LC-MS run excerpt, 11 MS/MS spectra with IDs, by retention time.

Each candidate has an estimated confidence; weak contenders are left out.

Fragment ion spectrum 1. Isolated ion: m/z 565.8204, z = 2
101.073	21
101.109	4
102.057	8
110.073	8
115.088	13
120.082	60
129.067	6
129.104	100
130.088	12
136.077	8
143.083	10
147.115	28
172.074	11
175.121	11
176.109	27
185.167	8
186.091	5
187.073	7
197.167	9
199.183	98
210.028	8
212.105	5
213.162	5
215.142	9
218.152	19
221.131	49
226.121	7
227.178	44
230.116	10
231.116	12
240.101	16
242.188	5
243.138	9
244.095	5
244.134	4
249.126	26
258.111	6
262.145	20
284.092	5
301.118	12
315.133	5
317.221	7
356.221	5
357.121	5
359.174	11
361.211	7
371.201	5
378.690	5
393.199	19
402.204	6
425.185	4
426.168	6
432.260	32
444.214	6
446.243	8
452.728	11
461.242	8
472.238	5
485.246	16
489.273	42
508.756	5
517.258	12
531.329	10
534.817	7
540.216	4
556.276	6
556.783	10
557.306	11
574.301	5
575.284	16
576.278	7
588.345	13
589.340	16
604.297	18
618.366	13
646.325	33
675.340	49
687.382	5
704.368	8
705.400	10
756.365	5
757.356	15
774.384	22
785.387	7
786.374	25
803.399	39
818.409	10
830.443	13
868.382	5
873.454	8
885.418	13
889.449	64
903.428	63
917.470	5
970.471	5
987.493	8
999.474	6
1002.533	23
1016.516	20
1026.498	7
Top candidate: KIANDAEITR
Certainty: 0.90
Matched peaks: {"101.109": "a1", "102.057": "imm. E", "175.121": "y1", "242.188": "b2", "557.306": "p-NH3++", "589.340": "y5", "704.368": "y6", "818.409": "y7", "889.449": "y8", "1002.533": "y9"}
Likely co-fragmented peptide: NGENQVGDVAK, charge 2, m/z 565.78; its peaks: y1 147.115, b2 172.074, y2 218.152, b3 301.118, y3 317.221, y5 489.273, y6 588.345, y8 830.443, y10 1016.516

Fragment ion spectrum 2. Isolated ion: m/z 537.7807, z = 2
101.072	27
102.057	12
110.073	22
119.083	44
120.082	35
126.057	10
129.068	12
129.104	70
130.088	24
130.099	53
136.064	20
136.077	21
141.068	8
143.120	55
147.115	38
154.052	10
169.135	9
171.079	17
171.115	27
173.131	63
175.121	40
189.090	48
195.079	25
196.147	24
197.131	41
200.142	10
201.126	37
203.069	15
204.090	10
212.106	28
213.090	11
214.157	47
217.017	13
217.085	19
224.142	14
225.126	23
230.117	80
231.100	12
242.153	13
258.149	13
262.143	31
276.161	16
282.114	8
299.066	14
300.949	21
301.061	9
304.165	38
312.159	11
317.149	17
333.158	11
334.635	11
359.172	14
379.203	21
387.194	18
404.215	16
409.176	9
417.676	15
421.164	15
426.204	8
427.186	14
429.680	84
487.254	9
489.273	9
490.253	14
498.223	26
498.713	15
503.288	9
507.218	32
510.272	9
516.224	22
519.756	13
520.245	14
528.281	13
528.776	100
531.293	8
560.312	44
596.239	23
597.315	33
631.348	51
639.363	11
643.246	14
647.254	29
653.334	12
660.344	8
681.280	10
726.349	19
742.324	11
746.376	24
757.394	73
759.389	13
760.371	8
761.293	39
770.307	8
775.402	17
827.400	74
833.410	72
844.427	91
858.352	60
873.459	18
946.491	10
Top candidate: QLSDAGVQEK
Certainty: 0.99
Matched peaks: {"101.072": "a1", "102.057": "imm. E", "129.104": "y1-H2O", "130.088": "y1-NH3", "147.115": "y1", "214.157": "a2", "224.142": "b2-H2O", "225.126": "b2-NH3", "242.153": "b2", "258.149": "y2-H2O", "276.161": "y2", "312.159": "b3-NH3", "387.194": "y3-NH3", "404.215": "y3", "426.204": "b4-H2O", "427.186": "b4-NH3", "498.223": "b5-NH3", "503.288": "y4", "528.776": "p-H2O++", "560.312": "y5", "631.348": "y6", "653.334": "b7-H2O", "746.376": "y7", "833.410": "y8", "946.491": "y9"}

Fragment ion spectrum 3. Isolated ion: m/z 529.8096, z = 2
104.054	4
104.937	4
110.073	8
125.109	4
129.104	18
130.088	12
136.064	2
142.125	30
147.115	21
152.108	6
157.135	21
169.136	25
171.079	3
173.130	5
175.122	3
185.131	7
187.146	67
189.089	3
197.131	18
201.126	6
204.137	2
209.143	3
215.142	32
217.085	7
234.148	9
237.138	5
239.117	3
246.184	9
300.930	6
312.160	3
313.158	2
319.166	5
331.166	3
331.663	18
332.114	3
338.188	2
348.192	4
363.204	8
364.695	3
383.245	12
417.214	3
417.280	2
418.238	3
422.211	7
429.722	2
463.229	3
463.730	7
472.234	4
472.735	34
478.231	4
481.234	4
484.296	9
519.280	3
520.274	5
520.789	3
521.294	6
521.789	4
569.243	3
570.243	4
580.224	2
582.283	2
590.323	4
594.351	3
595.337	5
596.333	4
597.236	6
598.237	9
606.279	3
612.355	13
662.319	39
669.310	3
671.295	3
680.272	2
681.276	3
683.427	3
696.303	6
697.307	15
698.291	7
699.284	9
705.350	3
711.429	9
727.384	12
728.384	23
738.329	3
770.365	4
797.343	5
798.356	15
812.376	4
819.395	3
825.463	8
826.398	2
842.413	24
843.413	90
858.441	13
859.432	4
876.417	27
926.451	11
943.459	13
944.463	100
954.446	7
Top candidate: LRDNLVNSK
Certainty: 0.90
Matched peaks: {"129.104": "y1-H2O", "130.088": "y1-NH3", "147.115": "y1", "234.148": "y2", "331.166": "y3-NH3", "348.192": "y3", "521.294": "p-NH3++", "612.355": "b5", "683.427": "a6", "711.429": "b6", "825.463": "b7"}
Likely co-fragmented peptide: ALGNDATVGDK, charge 2, m/z 530.77; its peaks: b2 185.131, y3 319.166, y4 418.238, y6 590.323, y7 705.350, y8 819.395, y9 876.417

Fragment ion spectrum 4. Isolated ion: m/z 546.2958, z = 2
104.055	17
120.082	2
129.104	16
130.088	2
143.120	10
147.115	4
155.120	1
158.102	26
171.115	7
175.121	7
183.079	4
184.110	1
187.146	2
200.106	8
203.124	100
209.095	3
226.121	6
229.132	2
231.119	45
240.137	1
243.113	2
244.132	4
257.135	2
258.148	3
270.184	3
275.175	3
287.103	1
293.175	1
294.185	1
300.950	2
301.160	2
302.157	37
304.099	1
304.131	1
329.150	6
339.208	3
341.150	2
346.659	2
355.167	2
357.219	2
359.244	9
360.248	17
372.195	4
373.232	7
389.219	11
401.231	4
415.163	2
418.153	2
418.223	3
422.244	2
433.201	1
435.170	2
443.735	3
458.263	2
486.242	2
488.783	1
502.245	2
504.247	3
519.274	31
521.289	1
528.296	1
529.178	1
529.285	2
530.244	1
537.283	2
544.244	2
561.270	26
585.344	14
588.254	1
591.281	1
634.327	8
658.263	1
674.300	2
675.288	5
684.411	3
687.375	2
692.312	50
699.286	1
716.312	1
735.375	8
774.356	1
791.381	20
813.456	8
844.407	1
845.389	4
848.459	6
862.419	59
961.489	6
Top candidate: DKLTPDQFK
Certainty: 0.90
Matched peaks: {"120.082": "imm. F", "129.104": "y1-H2O", "130.088": "y1-NH3", "147.115": "y1", "226.121": "b2-H2O", "244.132": "b2", "294.185": "y2", "339.208": "b3-H2O", "357.219": "b3", "422.244": "y3", "458.263": "b4", "488.783": "y8++", "634.327": "y5", "735.375": "y6", "848.459": "y7"}
Likely co-fragmented peptide: MVAVMGDNQK, charge 2, m/z 546.77; its peaks: b2 231.119, y2 275.175, b3 302.157, y3 389.219, y4 504.247, y5 561.270, y6 692.312, y7 791.381, y8 862.419, y9 961.489

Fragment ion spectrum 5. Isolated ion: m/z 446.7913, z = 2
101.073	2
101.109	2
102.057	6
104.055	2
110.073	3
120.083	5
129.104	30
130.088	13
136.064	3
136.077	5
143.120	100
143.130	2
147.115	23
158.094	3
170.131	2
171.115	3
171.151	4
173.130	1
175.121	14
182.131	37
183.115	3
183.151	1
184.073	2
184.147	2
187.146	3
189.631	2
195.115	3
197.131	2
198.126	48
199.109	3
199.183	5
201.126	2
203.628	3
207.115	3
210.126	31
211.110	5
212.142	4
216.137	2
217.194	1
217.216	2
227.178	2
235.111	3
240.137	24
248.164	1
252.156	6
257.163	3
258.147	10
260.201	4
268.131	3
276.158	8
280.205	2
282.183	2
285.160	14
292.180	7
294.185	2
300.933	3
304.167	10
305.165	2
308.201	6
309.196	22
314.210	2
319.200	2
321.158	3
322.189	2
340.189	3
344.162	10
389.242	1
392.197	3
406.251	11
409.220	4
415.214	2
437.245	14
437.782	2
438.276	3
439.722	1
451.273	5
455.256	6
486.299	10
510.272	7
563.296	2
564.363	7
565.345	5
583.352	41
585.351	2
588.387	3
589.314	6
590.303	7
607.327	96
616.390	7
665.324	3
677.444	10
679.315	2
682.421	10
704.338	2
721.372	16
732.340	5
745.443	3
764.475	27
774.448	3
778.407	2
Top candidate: KSLLIYR
Certainty: 0.90
Matched peaks: {"101.109": "a1", "136.077": "imm. Y", "158.094": "y1-NH3", "175.121": "y1", "198.126": "b2-H2O", "199.109": "b2-NH3", "216.137": "b2", "321.158": "y2-NH3", "437.782": "p-H2O++", "438.276": "p-NH3++", "451.273": "y3", "564.363": "y4", "677.444": "y5", "764.475": "y6"}

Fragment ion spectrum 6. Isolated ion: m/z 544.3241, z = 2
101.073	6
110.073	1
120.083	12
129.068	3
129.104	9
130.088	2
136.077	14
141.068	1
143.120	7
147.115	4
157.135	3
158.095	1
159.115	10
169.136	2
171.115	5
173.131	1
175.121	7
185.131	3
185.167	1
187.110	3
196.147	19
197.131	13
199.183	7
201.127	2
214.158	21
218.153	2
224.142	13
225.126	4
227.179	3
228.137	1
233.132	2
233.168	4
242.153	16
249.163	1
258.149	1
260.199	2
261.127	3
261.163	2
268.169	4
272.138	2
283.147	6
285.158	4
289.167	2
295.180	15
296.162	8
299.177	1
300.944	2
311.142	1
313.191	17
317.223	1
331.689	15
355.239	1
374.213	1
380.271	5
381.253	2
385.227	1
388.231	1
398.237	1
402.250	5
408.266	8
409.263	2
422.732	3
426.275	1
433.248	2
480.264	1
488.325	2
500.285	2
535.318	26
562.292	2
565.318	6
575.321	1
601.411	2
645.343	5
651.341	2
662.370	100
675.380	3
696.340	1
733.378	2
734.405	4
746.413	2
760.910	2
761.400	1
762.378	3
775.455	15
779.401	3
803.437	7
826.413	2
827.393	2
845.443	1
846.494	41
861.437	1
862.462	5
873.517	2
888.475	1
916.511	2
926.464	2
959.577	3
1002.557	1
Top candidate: QLALPYINR
Certainty: 0.99
Matched peaks: {"101.073": "a1", "136.077": "imm. Y", "157.135": "internal-LA-CO", "158.095": "y1-NH3", "175.121": "y1", "185.131": "internal-LA", "214.158": "a2", "224.142": "b2-H2O", "225.126": "b2-NH3", "228.137": "internal-IN", "233.132": "internal-PY-CO", "242.153": "b2", "261.127": "internal-PY", "272.138": "y2-NH3", "289.167": "y2", "295.180": "b3-H2O", "296.162": "b3-NH3", "313.191": "b3", "331.689": "y5++", "374.213": "internal-LPY", "385.227": "y3-NH3", "388.231": "y6++", "402.250": "y3", "408.266": "b4-H2O", "426.275": "b4", "535.318": "p-H2O++", "565.318": "y4", "645.343": "y5-NH3", "662.370": "y5", "775.455": "y6", "846.494": "y7", "959.577": "y8"}

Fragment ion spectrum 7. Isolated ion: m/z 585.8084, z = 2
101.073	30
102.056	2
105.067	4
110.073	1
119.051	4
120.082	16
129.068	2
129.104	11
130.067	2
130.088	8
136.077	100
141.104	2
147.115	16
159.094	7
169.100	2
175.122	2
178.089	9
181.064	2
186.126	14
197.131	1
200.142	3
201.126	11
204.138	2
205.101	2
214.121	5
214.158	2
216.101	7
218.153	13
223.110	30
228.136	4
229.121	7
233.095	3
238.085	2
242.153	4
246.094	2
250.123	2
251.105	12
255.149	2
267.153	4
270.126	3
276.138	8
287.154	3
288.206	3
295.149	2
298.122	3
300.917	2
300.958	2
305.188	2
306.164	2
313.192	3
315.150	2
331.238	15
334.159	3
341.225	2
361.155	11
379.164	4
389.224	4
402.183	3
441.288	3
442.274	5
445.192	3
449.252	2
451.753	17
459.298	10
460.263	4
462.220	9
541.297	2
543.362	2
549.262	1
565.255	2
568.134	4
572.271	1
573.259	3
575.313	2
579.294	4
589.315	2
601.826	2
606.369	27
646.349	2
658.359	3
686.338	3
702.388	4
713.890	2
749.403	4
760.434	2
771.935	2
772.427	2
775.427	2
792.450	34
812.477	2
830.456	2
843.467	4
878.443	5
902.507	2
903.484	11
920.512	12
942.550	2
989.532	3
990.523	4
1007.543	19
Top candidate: YSQWFQLAK
Certainty: 0.99
Matched peaks: {"101.073": "imm. Q", "120.082": "imm. F", "129.104": "y1-H2O", "130.088": "y1-NH3", "136.077": "imm. Y", "147.115": "y1", "159.094": "imm. W", "200.142": "y2-H2O", "201.126": "y2-NH3", "214.158": "internal-QL-CO", "216.101": "internal-SQ", "218.153": "y2", "223.110": "a2", "233.095": "b2-H2O", "242.153": "internal-QL", "251.105": "b2", "276.138": "internal-FQ", "287.154": "internal-QW-CO", "306.164": "internal-WF-CO", "313.192": "internal-QLA", "315.150": "internal-QW", "331.238": "y3", "334.159": "internal-WF", "361.155": "b3-H2O", "379.164": "b3", "389.224": "internal-FQL", "402.183": "internal-SQW", "441.288": "y4-H2O", "442.274": "y4-NH3", "459.298": "y4", "460.263": "internal-FQLA", "462.220": "internal-QWF", "606.369": "y5", "775.427": "y6-NH3", "792.450": "y6", "903.484": "y7-NH3", "920.512": "y7", "989.532": "y8-H2O", "990.523": "y8-NH3", "1007.543": "y8"}

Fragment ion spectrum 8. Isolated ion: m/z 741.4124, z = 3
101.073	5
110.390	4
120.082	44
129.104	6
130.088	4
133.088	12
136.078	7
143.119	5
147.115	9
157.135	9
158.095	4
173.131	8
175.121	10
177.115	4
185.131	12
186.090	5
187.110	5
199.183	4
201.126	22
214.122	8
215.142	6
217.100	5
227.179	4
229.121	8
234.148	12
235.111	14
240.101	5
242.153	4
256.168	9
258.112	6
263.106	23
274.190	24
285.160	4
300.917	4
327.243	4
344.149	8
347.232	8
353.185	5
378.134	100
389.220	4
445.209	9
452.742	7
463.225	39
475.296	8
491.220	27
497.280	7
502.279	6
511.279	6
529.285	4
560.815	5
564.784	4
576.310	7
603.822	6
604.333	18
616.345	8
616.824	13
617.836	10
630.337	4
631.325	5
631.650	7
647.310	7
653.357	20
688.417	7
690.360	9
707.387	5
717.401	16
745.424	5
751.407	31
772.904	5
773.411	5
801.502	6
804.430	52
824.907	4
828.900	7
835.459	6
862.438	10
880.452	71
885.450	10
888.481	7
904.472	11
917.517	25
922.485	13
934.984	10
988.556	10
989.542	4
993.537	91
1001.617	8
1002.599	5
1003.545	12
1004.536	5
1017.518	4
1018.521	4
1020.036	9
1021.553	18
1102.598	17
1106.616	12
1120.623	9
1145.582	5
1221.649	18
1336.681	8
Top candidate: VSGGLHGVGASVVNALSTNLDVR
Certainty: 0.99
Matched peaks: {"158.095": "y1-NH3", "175.121": "y1", "187.110": "b2", "214.122": "internal-GVG", "274.190": "y2", "285.160": "internal-VNA", "389.220": "y3", "452.742": "b11-H2O++", "502.279": "b12-H2O++", "511.279": "b12++", "560.815": "b13++", "616.345": "y5", "617.836": "b14++", "653.357": "b15++", "707.387": "b8", "717.401": "y6", "804.430": "y7", "835.459": "b10", "904.472": "b11-H2O", "917.517": "y8", "922.485": "b11", "988.556": "y9", "1003.545": "b12-H2O", "1021.553": "b12", "1102.598": "y10", "1120.623": "b13"}
Likely co-fragmented peptide: FDDIIEFEQLSK, charge 2, m/z 742.38; its peaks: y1 147.115, y2 234.148, b2 263.106, y3 347.232, b3 378.134, y4 475.296, b4 491.220, y5 604.333, y6 751.407, y7 880.452, y8 993.537, y9 1106.616, y10 1221.649, y11 1336.681

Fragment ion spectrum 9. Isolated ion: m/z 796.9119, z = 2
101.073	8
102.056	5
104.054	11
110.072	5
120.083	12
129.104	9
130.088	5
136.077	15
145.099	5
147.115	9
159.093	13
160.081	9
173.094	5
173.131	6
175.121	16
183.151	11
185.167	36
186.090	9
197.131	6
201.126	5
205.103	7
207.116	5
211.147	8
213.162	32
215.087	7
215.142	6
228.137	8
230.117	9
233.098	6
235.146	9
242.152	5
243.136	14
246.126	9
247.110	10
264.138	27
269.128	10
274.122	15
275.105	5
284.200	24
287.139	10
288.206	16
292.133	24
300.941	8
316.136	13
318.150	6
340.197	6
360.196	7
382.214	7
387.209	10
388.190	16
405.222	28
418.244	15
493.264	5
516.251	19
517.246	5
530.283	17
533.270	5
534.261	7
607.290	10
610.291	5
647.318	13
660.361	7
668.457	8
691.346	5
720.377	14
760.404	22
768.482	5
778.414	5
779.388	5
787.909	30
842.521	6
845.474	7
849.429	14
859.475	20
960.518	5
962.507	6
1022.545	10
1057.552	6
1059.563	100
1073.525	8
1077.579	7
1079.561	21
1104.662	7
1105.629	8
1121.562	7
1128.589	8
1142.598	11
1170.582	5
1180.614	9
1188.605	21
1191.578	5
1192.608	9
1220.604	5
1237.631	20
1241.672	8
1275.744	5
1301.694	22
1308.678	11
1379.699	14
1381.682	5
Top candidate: QYLEPLEISDVMR
Certainty: 0.99
Matched peaks: {"101.073": "a1", "102.056": "imm. E", "104.054": "imm. M", "136.077": "imm. Y", "175.121": "y1", "264.138": "a2", "274.122": "b2-H2O", "275.105": "b2-NH3", "292.133": "b2", "387.209": "b3-H2O", "388.190": "b3-NH3", "405.222": "b3", "516.251": "b4-H2O", "530.283": "y9++", "534.261": "b4", "607.290": "y5", "720.377": "y6", "787.909": "p-H2O++", "849.429": "y7", "962.507": "y8", "1059.563": "y9", "1170.582": "b10-H2O", "1188.605": "y10", "1301.694": "y11"}
Likely co-fragmented peptide: IVAAGTGYVLNDGSVR, charge 2, m/z 796.43; its peaks: b2 213.162, b3 284.200, y4 418.244, y5 533.270, y6 647.318, y7 760.404, y8 859.475, y10 1079.561, y11 1180.614, y12 1237.631, y14 1379.699

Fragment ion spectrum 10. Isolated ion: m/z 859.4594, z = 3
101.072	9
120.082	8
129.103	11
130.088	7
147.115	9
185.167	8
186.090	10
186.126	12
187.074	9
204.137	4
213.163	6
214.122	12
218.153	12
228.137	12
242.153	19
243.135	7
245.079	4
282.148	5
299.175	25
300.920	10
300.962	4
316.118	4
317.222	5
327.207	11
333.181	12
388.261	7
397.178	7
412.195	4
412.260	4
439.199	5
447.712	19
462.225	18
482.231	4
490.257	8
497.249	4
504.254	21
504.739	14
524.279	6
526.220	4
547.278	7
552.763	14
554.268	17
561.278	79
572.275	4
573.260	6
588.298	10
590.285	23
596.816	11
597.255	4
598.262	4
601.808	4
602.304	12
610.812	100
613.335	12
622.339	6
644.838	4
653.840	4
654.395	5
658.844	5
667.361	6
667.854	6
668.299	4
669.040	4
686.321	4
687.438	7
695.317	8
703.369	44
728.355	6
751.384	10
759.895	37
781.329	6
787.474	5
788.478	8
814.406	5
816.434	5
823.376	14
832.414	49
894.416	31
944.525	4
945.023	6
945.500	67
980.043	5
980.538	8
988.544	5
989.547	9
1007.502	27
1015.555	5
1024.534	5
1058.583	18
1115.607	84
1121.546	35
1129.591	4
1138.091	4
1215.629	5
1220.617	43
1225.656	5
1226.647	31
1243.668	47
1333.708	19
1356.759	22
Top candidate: INDHSQQALNVIQGILELQEDAK
Certainty: 0.99
Matched peaks: {"101.072": "imm. Q", "129.103": "y1-H2O", "130.088": "y1-NH3", "147.115": "y1", "185.167": "internal-VI-CO", "186.090": "internal-QG", "186.126": "internal-NV-CO", "187.074": "internal-DA", "213.163": "internal-VI", "214.122": "internal-NV", "218.153": "y2", "228.137": "b2", "242.153": "internal-IQ", "243.135": "internal-LE", "245.079": "internal-ED", "299.175": "internal-ALN", "316.118": "internal-EDA", "327.207": "internal-LNV", "333.181": "y3", "412.195": "b7++", "412.260": "internal-IQGI", "439.199": "b8-NH3++", "447.712": "b8++", "462.225": "y4", "504.254": "b9++", "552.763": "b10-NH3++", "561.278": "b10++", "572.275": "y5-H2O", "573.260": "y5-NH3", "590.285": "y5", "601.808": "b11-H2O++", "602.304": "b11-NH3++", "610.812": "b11++", "613.335": "y11-H2O++", "622.339": "y11++", "658.844": "b12-NH3++", "667.361": "b12++", "695.317": "b6", "703.369": "y6", "751.384": "b14-NH3++", "759.895": "b14++", "814.406": "y7-H2O", "816.434": "b15++", "823.376": "b7", "832.414": "y7", "894.416": "b8", "945.500": "y8", "1007.502": "b9", "1058.583": "y9", "1115.607": "y10", "1121.546": "b10", "1215.629": "b22++", "1220.617": "b11", "1225.656": "y11-H2O", "1226.647": "y11-NH3", "1243.668": "y11", "1333.708": "b12", "1356.759": "y12"}

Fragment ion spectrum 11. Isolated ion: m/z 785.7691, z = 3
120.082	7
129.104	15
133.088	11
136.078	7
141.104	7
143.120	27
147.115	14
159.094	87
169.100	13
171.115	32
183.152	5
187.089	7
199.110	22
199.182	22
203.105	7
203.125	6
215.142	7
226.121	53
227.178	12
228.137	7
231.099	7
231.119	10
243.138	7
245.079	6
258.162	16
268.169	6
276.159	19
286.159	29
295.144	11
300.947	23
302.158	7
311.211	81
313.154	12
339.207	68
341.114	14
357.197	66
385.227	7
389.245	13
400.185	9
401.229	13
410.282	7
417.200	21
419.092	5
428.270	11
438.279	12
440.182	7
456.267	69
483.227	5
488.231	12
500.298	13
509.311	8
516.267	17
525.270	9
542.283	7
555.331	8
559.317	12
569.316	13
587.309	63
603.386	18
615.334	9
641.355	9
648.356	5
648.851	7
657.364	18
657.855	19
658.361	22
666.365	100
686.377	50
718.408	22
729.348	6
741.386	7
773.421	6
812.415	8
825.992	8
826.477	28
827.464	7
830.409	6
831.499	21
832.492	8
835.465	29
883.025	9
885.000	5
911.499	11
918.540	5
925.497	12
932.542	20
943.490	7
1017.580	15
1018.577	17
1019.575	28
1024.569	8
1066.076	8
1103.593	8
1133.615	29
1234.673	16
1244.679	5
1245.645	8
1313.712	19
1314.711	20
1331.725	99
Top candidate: AVWVMVPAGIPTNSTIDTLIEK
Certainty: 0.99
Matched peaks: {"129.104": "y1-H2O", "141.104": "internal-PA-CO", "143.120": "a2", "147.115": "y1", "159.094": "imm. W", "169.100": "internal-PA", "171.115": "b2", "199.110": "internal-PT", "199.182": "internal-LI-CO", "203.125": "internal-VM-CO", "215.142": "internal-TI", "226.121": "internal-PAG", "227.178": "internal-LI", "231.119": "internal-VM", "243.138": "internal-IE", "258.162": "internal-VW-CO", "268.169": "internal-VPA", "276.159": "y2", "286.159": "internal-VW", "295.144": "internal-PTN-H2O", "313.154": "internal-PTN", "339.207": "internal-PAGI", "357.197": "b3", "385.227": "internal-VWV", "389.245": "y3", "400.185": "internal-PTNS", "417.200": "internal-WVM", "428.270": "a4", "456.267": "b4", "516.267": "internal-VWVM", "559.317": "a5", "587.309": "b5", "657.364": "y12-H2O++", "657.855": "y12-NH3++", "658.361": "y12-NH3++ M+1", "666.365": "y12++", "686.377": "b6", "718.408": "y6", "831.499": "y7", "835.465": "y16++", "885.000": "y17++", "911.499": "b9", "932.542": "y8", "1019.575": "y9", "1024.569": "b10", "1133.615": "y10", "1234.673": "y11", "1313.712": "y12-H2O", "1314.711": "y12-H2O M+1", "1331.725": "y12"}

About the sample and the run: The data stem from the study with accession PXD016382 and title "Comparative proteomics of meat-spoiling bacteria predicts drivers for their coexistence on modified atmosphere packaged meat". Experimental condition: material: bacterial cells; medium: meat simulation medium; time: exponential growth phase. Protein digestion was performed with trypsin. Setup: Q Exactive HF-X, HCD.